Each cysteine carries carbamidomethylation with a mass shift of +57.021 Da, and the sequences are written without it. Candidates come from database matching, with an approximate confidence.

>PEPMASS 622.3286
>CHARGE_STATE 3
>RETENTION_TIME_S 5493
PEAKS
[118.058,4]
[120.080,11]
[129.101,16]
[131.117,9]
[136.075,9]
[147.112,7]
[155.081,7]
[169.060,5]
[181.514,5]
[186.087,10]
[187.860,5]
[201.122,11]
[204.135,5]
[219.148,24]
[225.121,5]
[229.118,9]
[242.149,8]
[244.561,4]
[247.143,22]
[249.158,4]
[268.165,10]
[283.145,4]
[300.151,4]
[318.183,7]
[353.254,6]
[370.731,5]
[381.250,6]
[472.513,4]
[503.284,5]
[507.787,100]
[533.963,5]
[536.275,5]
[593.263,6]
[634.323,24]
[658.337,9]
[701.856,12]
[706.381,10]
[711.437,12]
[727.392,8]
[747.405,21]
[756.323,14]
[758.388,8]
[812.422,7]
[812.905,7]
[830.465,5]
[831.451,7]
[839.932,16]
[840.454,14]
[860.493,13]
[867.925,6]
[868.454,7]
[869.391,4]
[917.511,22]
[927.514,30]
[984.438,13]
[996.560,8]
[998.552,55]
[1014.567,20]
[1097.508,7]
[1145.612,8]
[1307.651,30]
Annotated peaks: 147.112 is y(1) | 204.135 is y(2) | 593.263 is y(5) | 756.323 is y(6) | 869.391 is y(7) | 984.438 is y(8) | 1097.508 is y(9) | 1307.651 is y(11) | 812.422 is y(14)^2 | 242.149 is b(2) | 996.560 is b(9) | 129.101 is y(1)-18 | 867.925 is y(15)-17^2 | 225.121 is b(2)-17 | 136.075 is Imm-Y
Candidate: LQSTKPIIDLYEEMGK [0.99]
PTMs: none; Formula: C83H137N19O27S; Error: -0.7 ppm; Intensity explained: 20%; Bond coverage: 9 of 15; Measured neutral mass: 1863.964 Da; Peptide ends: one end was not made by the enzyme; Order not fixed by the main ion series: L1-Q2, S3-K5, P6-I7, E12-M14

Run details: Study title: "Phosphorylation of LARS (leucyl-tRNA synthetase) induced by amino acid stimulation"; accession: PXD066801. This sample is of Homo sapiens origin. Sample conditions: strain: HEK293T; material: cells; genotype: overexpression of FLAG-tagged LARS; extract: anti-FLAG affinity purification, in-gel digest of LARS band. Protein cleavage by trypsin. Instrument = Orbitrap Eclipse.